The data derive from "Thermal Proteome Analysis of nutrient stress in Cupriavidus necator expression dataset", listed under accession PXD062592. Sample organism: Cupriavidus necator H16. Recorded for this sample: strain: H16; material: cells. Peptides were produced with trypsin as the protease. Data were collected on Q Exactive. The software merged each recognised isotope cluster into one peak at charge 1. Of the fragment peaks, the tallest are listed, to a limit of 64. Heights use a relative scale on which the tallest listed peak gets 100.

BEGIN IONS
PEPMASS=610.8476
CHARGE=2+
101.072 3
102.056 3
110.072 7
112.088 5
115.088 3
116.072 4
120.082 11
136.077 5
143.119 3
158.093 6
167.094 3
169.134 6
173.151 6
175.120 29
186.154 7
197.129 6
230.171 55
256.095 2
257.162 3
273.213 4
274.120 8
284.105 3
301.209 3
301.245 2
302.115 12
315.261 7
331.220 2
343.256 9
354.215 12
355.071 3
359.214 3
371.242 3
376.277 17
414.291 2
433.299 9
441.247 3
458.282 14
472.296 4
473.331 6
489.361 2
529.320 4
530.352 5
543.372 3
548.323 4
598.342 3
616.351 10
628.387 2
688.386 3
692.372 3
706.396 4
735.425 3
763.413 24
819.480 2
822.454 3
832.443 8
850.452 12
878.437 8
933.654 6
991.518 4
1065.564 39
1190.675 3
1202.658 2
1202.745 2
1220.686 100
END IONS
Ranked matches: {"(tmt)-LDASFSPVR": "99%"}
Calculated mass: 1219.6764 Da
Error: +3.5 ppm
Intensity explained: 60%
Cleavages seen: 7 of 8
Species: Cupriavidus necator
Order not fixed by the main ion series: P7-V8
Interpreted peaks:
175.120 y1
371.242 y3
692.372 y6
878.437 y8
343.256 b1
458.282 b2
529.320 b3
616.351 b4
763.413 b5
850.452 b6
158.093 y1-NH3
257.162 y2-NH3
354.215 y3-NH3
441.247 y4-NH3
598.342 b4-H2O
832.443 b6-H2O
315.261 a1
735.425 a5
822.454 a6
1220.686 prec
112.088 Imm-R-NH3
120.082 Imm-F
230.171 tag ion